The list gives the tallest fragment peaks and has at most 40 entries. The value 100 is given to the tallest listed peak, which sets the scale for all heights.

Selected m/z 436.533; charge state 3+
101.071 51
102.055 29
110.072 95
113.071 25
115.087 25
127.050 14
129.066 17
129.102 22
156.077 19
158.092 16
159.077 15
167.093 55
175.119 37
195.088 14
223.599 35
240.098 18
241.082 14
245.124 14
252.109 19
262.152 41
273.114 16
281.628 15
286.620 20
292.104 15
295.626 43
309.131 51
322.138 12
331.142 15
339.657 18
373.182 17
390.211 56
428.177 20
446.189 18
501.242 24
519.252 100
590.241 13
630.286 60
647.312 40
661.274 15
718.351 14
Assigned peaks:
  175.119 y1
  262.152 y2
  390.211 y3
  519.252 y4
  647.312 y5
  718.351 y6
  309.131 b2
  446.189 b3
  223.599 b3^2+
  252.109 b4^2+
  590.241 b5
  295.626 b5^2+
  661.274 b6
  331.142 b6^2+
  158.092 y1-NH3
  245.124 y2-NH3
  373.182 y3-NH3
  501.242 y4-H2O
  630.286 y5-NH3
  292.104 b2-NH3
  428.177 b3-H2O
  286.620 b5-H2O^2+
  322.138 b6-H2O^2+
  159.077 int SA
  167.093 int HG-CO
  195.088 int HG
  101.071 immonium Q
  102.055 immonium E
  110.072 immonium H
Best match: (cam)-NHHGSAQEQSR (moderate)

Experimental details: Sampled organism(s): Homo sapiens. Tape-stripped stratum corneum; RapiGest extraction with sonication and heating, TCEP reduction, iodoacetamide alkylation, trypsin digestion, Oasis HLB desalting; label-free LC-MS/MS on Q Exactive. The sample: material: skin stratum corneum (tape strip); clinical group: normal skin. Cleavage enzyme: trypsin. How were the spectra acquired? On Q Exactive, using HCD.